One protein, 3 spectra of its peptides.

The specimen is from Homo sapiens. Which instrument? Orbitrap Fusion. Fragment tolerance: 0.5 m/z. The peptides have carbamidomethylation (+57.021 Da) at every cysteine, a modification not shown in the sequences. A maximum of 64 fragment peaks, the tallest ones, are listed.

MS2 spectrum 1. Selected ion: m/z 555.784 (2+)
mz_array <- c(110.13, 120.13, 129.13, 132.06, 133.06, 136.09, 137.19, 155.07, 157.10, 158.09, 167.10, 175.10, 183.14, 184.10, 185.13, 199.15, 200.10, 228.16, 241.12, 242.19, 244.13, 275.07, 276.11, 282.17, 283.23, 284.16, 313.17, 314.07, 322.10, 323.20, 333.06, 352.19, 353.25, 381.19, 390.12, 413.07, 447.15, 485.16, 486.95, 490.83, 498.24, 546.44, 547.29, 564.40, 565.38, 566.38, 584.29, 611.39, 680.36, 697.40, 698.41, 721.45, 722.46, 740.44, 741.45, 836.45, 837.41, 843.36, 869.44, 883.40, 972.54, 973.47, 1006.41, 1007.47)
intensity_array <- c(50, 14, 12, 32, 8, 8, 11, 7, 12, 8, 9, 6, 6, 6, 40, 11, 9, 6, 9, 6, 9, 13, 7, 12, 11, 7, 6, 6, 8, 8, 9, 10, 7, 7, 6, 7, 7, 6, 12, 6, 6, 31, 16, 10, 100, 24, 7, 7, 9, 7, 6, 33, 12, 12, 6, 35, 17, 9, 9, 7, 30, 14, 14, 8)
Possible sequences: {"NCDGVPALVR(+10.01)": "99%"}
Fragment assignments: 167.10 y1-H2O | 185.13 y1 | 275.07 b2 | 284.16 y2 | 333.06 y6++ | 390.12 b3 | 447.15 b4 | 546.44 parent-H2O++ | 565.38 y5 | 566.38 y5 isotope | 697.40 b7-NH3 | 721.45 y7 | 722.46 y7 isotope | 836.45 y8 | 837.41 y8 isotope

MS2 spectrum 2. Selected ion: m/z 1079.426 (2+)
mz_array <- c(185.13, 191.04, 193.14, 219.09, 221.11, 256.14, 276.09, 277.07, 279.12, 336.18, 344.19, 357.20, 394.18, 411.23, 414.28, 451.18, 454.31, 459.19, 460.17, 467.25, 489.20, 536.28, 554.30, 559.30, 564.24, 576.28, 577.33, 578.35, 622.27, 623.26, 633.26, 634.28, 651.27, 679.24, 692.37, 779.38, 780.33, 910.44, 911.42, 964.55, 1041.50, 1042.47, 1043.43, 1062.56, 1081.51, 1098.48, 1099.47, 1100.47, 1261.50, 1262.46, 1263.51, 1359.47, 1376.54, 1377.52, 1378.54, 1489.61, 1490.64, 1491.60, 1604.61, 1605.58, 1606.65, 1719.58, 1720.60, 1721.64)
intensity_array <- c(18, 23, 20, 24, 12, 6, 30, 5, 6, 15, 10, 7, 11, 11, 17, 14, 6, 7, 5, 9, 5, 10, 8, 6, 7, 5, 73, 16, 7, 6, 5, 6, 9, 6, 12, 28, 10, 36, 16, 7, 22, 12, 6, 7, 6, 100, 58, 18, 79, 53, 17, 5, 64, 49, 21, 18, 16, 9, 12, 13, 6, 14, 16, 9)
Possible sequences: {"SMGYDDLDYGMMSDYGTAR(+10.01)": "99%"}
Fragment assignments: 185.13 y1 | 191.04 a2 | 219.09 b2 | 256.14 y2 | 276.09 b3 | 357.20 y3 | 411.23 a4 | 414.28 y4 | 536.28 b5-H2O | 554.30 b5 | 559.30 y5-H2O | 577.33 y5 | 578.35 y5 isotope | 622.27 y11-H2O++ | 651.27 b6-H2O | 692.37 y6 | 779.38 y7 | 780.33 y7 isotope | 910.44 y8 | 911.42 y8 isotope | 1041.50 y9 | 1042.47 y9 isotope | 1081.51 y10-NH3 | 1098.48 y10 | 1099.47 y10 isotope | 1261.50 y11 | 1262.46 y11 isotope | 1359.47 y12-NH3 | 1376.54 y12 | 1377.52 y12 isotope | 1489.61 y13 | 1490.64 y13 isotope | 1604.61 y14 | 1605.58 y14 isotope | 1719.58 y15 | 1720.60 y15 isotope

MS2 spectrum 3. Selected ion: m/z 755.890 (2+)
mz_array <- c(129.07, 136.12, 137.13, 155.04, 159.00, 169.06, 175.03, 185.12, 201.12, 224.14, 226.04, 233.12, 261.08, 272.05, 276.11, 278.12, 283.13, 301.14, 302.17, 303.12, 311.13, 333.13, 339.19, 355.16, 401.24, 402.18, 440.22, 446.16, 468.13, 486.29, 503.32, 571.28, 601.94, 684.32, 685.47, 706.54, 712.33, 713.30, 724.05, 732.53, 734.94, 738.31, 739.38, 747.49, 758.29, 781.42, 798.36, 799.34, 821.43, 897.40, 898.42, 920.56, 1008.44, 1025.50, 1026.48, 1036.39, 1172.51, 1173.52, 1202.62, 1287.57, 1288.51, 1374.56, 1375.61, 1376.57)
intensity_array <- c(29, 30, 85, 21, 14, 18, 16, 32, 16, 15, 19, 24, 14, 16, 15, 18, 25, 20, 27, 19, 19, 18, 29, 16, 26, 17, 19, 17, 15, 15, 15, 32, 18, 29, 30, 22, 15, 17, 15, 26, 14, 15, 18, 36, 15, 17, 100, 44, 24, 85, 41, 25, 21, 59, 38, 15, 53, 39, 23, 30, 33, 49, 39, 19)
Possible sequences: {"K(+8.01)SDFQVNLNNASR(+10.01)": "99%"}
Fragment assignments: 185.12 y1 | 224.14 b2 | 272.05 y2 | 311.13 a3 | 339.19 b3 | 440.22 y4-NH3 or y8-H2O++ | 468.13 b4-H2O | 486.29 b4 | 571.28 y5 | 684.32 y6 | 713.30 b6 | 798.36 y7 | 799.34 y7 isotope | 897.40 y8 | 898.42 y8 isotope | 1008.44 y9-NH3 | 1025.50 y9 | 1026.48 y9 isotope | 1036.39 b9-H2O | 1172.51 y10 | 1173.52 y10 isotope | 1287.57 y11 | 1374.56 y12 | 1375.61 y12 isotope

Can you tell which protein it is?
Catenin delta-1 (CTNND1, O60716).

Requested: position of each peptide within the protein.
SMGYDDLDYGMMSDYGTAR (288-306), NCDGVPALVR (449-458), KSDFQVNLNNASR (846-858).

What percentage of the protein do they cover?
Together they cover 42 out of 968 residues (4%).